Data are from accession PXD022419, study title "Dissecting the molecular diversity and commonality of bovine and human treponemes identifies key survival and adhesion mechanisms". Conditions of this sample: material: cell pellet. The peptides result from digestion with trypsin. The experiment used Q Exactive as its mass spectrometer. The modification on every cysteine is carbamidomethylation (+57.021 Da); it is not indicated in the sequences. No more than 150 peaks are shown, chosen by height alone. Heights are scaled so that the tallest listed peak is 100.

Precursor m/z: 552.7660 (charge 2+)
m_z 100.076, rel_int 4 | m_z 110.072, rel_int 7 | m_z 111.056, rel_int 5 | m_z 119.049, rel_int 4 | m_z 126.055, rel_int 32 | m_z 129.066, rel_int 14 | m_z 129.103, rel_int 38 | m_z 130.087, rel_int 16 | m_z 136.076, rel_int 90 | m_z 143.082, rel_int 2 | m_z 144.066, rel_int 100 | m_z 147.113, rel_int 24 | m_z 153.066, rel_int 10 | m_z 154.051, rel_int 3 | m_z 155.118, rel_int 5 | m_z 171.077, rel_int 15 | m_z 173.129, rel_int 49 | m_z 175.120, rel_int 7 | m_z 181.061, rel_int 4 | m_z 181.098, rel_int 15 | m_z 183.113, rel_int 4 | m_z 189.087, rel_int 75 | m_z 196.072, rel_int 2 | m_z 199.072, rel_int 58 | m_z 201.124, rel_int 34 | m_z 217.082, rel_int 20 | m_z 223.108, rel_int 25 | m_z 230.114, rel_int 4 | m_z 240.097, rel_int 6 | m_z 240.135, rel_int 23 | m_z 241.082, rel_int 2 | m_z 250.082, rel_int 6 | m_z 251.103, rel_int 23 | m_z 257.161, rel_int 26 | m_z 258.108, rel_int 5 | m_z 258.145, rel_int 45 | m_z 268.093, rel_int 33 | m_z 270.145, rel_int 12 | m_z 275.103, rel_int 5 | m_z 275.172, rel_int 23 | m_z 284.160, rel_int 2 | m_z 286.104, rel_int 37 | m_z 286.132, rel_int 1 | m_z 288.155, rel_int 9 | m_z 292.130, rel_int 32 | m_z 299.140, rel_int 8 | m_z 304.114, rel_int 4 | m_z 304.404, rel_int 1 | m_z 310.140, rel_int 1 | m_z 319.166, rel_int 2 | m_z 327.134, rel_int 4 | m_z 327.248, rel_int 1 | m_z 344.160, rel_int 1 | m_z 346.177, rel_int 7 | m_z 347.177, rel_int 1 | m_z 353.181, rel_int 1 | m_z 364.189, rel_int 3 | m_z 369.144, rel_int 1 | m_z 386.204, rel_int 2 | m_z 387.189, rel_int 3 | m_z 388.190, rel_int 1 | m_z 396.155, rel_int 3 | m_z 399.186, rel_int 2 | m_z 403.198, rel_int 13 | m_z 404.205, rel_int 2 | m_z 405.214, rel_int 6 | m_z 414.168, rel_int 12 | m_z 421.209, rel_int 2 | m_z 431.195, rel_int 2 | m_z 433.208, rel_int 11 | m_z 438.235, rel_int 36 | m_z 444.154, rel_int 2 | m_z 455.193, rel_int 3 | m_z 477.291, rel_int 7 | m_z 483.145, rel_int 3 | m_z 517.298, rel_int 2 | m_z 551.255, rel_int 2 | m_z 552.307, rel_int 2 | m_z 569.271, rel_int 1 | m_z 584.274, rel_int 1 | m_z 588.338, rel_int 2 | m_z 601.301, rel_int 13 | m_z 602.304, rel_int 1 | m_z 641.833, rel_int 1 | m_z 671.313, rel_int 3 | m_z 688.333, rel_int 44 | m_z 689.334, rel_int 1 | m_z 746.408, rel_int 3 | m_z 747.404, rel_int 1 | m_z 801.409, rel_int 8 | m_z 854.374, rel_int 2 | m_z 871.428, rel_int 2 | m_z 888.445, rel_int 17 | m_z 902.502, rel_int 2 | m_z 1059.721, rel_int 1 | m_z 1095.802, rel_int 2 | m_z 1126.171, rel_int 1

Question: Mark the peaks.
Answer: y1 = 147.113, y2 = 275.172, y3 = 438.235, y4 = 601.301, y5 = 688.333, y6 = 801.409, y7 = 888.445, b2 = 217.082, b3 = 304.114, y1-H2O = 129.103, y1-NH3 = 130.087, y2-H2O = 257.161, y2-NH3 = 258.145, y3-NH3 = 421.209, y4-NH3 = 584.274, y5-NH3 = 671.313, y7-NH3 = 871.428, b2-H2O = 199.072, b3-H2O = 286.104, b4-H2O = 399.186, a2 = 189.087, int SL-CO = 173.129, int SL-H2O = 183.113, int SL = 201.124, int SY-CO = 223.108, int SY = 251.103, int SLS-H2O = 270.145, int SLS = 288.155, int YQ = 292.130, int YY-CO = 299.140, int YY = 327.134, int LSY-H2O = 346.177, int LSY = 364.189, int SYY-H2O = 396.155, int SYY = 414.168, int YYQ = 455.193, imm Y = 136.076, int LSY-H2O 13C = 347.177, y4 13C = 602.304, y5 13C = 689.334

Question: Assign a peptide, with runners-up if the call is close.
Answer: DTSLSYYQK
Confidence in the match: confident

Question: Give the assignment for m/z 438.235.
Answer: m/z 438.235, ion y3, the last 3 residues (YQK), charge 1+.